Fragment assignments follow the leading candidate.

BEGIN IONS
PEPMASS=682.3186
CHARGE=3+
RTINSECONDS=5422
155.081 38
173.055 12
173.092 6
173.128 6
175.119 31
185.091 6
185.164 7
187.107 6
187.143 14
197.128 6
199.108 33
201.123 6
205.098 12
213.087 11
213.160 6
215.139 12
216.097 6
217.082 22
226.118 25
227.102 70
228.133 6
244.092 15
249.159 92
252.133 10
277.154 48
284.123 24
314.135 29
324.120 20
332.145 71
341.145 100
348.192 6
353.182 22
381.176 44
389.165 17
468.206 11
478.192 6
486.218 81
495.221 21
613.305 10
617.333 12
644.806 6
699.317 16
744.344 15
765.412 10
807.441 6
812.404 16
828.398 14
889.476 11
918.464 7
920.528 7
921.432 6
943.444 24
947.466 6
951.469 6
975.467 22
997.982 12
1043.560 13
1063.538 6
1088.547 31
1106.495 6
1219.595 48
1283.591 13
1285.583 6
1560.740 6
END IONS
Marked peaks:
332.145	y(3)+ +PES
389.165	y(4)+ +G
486.218	y(5)+ +P
277.154	b(2)+ +LY
348.192	b(3)+ +A
828.398	b(8)+
975.467	b(9)+ +F
1088.547	b(10)+ +L
1219.595	b(11)+ +M
217.082	y(2)-H2O+
314.135	y(3)-H2O+
468.206	y(5)-H2O+
249.159	a(2)+
947.466	a(9)+
216.097	internal GTG
252.133	internal PGP
284.123	internal GPE
341.145	internal PQD
381.176	internal PGPE
495.221	internal PQDPG
Proposed sequence: LYAQGTGHFLMPQDPGPES
Certainty: 99%
Formula: C91H133N23O29S
Explained intensity: 54%
Bonds covered: 9 of 18
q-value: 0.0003
Source protein: Thioesterase family protein (SPO2910, Q5LPD8)
Protein positions: 154-172
Organism: Ruegeria pomeroyi

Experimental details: The study's record names Alteromonas macleodii and Ruegeria pomeroyi DSS-3. Sample details: strain: DSS-3; material: cells; medium: acetate. The proteins had been digested by trypsin. Spectra were acquired on Orbitrap Fusion.